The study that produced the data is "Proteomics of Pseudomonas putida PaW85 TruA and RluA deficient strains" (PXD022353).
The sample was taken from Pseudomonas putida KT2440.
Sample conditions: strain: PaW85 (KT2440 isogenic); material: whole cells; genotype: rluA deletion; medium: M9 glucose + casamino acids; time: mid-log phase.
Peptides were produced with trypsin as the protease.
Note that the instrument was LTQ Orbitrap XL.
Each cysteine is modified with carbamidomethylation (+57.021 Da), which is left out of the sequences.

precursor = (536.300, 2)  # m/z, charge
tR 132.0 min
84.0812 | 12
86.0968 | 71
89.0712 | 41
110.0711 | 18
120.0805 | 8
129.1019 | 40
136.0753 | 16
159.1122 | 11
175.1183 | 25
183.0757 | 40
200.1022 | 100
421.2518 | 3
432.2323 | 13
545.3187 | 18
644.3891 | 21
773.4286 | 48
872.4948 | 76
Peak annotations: imm L/I 86.10, y1+ 175.12, b2-NH3+ 183.08, b2+ 200.10, y3+ 432.23, y4+ 545.32, y5+ 644.39, y6+ 773.43, y7+ 872.49
Putative peptide: AQVEVIWAR 99%
Chemical formula: C49H78N14O13
Species: Pseudomonas putida